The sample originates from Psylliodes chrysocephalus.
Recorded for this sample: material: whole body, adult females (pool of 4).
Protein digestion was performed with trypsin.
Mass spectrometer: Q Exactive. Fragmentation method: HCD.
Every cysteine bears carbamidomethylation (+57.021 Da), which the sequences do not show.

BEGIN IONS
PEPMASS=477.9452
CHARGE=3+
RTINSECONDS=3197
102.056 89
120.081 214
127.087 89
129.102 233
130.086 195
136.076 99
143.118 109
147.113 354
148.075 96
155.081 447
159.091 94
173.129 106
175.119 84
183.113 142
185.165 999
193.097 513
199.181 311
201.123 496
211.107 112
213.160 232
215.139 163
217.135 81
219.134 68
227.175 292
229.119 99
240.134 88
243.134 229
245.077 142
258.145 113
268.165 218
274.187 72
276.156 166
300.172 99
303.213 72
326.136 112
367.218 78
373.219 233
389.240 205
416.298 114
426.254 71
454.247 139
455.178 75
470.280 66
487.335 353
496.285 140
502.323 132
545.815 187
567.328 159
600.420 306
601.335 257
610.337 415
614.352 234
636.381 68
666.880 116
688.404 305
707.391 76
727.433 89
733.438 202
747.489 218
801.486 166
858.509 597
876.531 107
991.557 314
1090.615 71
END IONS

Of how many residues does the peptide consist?
12 amino acid residues.

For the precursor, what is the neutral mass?
The neutral mass is 1430.814 Da, from (m/z − 1.00728) × 3.

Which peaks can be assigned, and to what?
147.113 y1; 303.213 y2; 416.298 y3; 487.335 y4; 600.420 y5; 747.489 y6; 876.531 y7; 991.557 y8; 496.285 y8(2+); 1090.615 y9; 545.815 y9(2+); 610.337 y10(2+); 666.880 y11(2+); 213.160 b2; 129.102 y1-H2O; 130.086 y1-NH3; 601.335 y10-H2O(2+); 185.165 a2; 201.123 EV-CO internal; 211.107 EV-H2O internal; 215.139 IE-CO internal; 229.119 EV internal; 243.134 IE internal; 245.077 DE internal; 102.056 Imm-E; 120.081 Imm-F

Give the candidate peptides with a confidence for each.
VIEVDEFLALRK, firm